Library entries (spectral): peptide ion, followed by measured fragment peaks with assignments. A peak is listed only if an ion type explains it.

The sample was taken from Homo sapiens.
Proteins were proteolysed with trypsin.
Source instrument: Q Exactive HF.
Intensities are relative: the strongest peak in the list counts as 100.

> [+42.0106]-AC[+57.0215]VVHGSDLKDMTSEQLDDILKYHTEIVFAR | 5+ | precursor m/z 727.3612
101.072	24	imm(Q)
110.072	50	imm(H)
120.081	25	imm(F)
175.120	17	y1
242.186	13	int LK
246.091	12	a2
274.086	43	b2
344.146	14	int LDD
373.154	21	b3
393.228	19	y3
492.291	16	y4
559.285	13	y9-H2O++
605.377	46	y5
632.345	41	y10++
680.379	18	y11-NH3++
688.888	50	y11++
734.421	40	y6
745.434	16	y12++
802.940	47	y13++
835.469	81	y7
860.462	100	y14++
868.362	68	b8
908.475	13	y15-NH3++
972.521	56	y8
1135.579	56	y9
1139.596	14	y19++
1263.675	13	y10
Reliability: 0.90